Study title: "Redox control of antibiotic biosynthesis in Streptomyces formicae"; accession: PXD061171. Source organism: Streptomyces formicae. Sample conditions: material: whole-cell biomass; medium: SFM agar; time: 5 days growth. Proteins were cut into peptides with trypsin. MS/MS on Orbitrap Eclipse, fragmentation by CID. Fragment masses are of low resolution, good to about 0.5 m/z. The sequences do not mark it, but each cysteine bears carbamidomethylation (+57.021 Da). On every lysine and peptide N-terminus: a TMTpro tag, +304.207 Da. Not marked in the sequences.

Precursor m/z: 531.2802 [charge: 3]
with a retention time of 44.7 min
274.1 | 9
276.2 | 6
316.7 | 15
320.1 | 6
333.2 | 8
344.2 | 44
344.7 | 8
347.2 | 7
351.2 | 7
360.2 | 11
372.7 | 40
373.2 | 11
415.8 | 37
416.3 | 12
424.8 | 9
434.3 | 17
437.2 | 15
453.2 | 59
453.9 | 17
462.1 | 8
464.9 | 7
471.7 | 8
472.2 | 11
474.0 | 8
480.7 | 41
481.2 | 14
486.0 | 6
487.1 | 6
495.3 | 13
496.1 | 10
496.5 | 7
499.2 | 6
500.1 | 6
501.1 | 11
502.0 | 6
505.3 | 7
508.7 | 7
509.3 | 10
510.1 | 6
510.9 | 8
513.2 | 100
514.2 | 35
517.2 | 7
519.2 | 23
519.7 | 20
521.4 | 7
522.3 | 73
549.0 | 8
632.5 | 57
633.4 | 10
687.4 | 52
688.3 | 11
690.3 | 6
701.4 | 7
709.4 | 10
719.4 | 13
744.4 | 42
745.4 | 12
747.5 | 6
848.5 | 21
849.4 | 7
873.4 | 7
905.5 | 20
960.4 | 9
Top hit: EVVSEGPQDATR (very high)
Modifications: only the fixed ones
Molecular formula: C60[13C]7H111N17[15N]2O25
Monoisotopic mass: 1590.8174 Da
Error: +0.9 ppm
Matched intensity: 48%
Cleavages seen: 9 of 11
Protein: Protein TolB (KY5_5698, A0A291QGS9)
Precursor neutral mass: 1590.819 Da
Order not fixed by the main ion series: P7-Q8
Annotated peaks: y2 at 276.2, y6(2+) at 344.2, y3 at 347.2, y7(2+) at 372.7, b5(2+) at 424.8, b1 at 434.3, y8(2+) at 437.2, b6(2+) at 453.2, y4 at 462.1, y9(2+) at 480.7, a2 at 505.3, b3 at 632.5, b3 isotope at 633.4, y6 at 687.4, y6 isotope at 688.3, b4-18 at 701.4, b11(2+) at 709.4, b4 at 719.4, y7 at 744.4, y7 isotope at 745.4, b5 at 848.5, b5 isotope at 849.4, y8 at 873.4, b6 at 905.5, y9 at 960.4